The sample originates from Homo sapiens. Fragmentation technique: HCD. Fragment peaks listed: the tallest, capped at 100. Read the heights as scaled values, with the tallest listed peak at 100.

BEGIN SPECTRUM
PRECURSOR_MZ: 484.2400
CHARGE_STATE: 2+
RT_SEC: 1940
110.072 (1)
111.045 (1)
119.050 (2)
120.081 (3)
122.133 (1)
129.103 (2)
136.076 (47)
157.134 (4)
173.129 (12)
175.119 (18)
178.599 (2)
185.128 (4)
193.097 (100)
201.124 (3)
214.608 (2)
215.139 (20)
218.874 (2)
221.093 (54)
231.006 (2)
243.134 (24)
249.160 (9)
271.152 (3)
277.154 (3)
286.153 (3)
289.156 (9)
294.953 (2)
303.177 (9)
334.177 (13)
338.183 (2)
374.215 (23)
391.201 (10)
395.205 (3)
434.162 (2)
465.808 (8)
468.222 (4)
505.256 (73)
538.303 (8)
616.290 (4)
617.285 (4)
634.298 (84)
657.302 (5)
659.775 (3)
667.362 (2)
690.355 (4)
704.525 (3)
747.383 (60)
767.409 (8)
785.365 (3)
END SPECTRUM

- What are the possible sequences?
  GYLEMAQR (90%)

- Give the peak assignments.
  136.076  imm Y
175.119  y(1)
193.097  a(2)
215.139  internal LE-CO
221.093  b(2)
243.134  internal LE
249.160  internal YL-CO
277.154  internal YL
286.153  y(2)-NH3
303.177  y(2)
334.177  b(3)
374.215  y(3)
505.256  y(4)
616.290  y(5)-H2O
634.298  y(5)
747.383  y(6)

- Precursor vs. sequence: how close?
  Taking 484.2369 as the calculated m/z, the error equals +6.3 ppm.

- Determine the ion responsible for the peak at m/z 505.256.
  mz=505.256; ion=y(4); description=the last 4 residues (MAQR), charge 1+

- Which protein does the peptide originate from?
  D-amino acid oxidase regulator (DAOA, P59103), residues 68 to 75.

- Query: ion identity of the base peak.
  m/z 193.097 is assigned as a(2), that is, the first 2 residues (GY), charge 1+, minus CO.